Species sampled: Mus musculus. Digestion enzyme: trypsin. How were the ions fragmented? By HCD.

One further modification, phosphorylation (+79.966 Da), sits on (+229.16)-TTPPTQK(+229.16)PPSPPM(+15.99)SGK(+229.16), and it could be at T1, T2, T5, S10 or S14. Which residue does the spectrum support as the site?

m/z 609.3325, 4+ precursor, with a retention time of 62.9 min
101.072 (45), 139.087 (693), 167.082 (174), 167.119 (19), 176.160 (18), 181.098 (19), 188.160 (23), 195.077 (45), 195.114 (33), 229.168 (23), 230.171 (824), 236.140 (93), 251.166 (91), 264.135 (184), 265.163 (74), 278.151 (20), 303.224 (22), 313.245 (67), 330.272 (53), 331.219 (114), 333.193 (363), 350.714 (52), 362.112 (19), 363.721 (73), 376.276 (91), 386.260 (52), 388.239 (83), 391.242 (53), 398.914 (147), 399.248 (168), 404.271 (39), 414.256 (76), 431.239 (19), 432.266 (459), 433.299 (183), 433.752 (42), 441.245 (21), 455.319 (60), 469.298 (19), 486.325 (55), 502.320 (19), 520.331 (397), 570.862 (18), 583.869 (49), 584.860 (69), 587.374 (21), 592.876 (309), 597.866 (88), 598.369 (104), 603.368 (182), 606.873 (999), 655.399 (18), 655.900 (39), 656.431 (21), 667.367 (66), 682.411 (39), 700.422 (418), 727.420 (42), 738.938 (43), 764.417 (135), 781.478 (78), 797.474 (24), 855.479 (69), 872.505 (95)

Take y_3+ at 520.331, y_4+ at 667.367 and y_5+ at 764.417: this evidence fits S10 and not S14. The assignment to S10 agrees with b_7++ at 606.873, b_5+ at 727.420 and b_6+ at 855.479, while the assignment to T5 does not. S10 accounts for b_2+ at 432.266, b_7++ at 606.873 and b_6+ at 855.479, which T2 cannot do. The site is S10, that is, (+229.16)-TTPPTQK(+229.16)PPS(+79.97)PPM(+15.99)SGK(+229.16).

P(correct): 99%
Peak identities: b_7++ = 606.87; cleaved tag = 230.17; b_2+ = 432.27; y_5-CH4SO+ = 700.42; y_3+ = 520.33; y_2+ = 433.30; y_4-CH4SO+ = 603.37; y_5+ = 764.42; b_1+ = 331.22; b_7-H2O++ M+1 = 598.37; y_1+ = 376.28; b_7-H2O++ = 597.87; PPTQK(+229.16) internal = 781.48; b_2-H2O+ = 414.26; b_6+ = 855.48; y_4+ = 667.37; Imm-Q = 101.07; b_5+ = 727.42; a_2+ = 404.27; y_6-CH4SO+ = 797.47; a_1+ = 303.22; TQK(+229.16) internal = 587.37; y_3-H2O+ = 502.32; y_6++ = 431.24; PPS(+79.97) internal = 362.11; b_8++ = 655.40